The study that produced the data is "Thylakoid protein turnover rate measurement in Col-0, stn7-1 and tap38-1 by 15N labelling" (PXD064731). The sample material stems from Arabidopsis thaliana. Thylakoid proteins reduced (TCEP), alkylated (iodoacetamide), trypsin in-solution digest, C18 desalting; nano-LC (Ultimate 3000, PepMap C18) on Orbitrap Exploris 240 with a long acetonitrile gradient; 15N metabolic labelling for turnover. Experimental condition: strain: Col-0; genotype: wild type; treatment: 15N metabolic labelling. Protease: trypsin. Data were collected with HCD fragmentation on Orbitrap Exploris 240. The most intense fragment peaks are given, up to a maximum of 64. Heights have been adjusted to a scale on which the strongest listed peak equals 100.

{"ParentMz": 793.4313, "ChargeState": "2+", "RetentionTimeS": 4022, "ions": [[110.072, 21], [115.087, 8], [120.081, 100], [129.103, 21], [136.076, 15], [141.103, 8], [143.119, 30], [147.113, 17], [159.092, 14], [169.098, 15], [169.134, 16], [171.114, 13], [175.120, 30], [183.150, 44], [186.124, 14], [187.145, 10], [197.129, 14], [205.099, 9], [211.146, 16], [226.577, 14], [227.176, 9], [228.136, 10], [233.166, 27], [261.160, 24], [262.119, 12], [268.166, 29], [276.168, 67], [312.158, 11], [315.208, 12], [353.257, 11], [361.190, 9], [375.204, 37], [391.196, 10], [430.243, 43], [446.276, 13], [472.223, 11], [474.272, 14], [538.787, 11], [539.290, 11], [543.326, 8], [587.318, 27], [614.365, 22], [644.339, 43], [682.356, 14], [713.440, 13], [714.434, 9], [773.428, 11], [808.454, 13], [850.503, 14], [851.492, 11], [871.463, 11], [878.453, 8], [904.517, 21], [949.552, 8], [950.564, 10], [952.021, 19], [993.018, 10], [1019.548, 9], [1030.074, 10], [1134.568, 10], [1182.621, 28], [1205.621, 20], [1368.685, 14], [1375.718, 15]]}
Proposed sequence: PLGLADDPVTFAELK - 99%
PTMs: none
Precursor error: +5.1 ppm
Matched intensity: 27%
Backbone bonds with an ion: 8 of 14
From protein: Chlorophyll a-b binding protein 3, chloroplastic (LHCB3, Q9S7M0)
Protein's organism: Arabidopsis thaliana
Order not shown by the fragments: P1-L2, P8-V9, T10-L14
Annotated peaks: 120.081 F immonium, 129.103 y1-H2O+, 147.113 y1+, 183.150 a2+, 211.146 b2+, 268.166 b3+, 312.158 internal DPV, 878.453 b9+, 904.517 y8+, 1019.548 y9+, 1134.568 y10+, 1205.621 y11+, 1375.718 y13+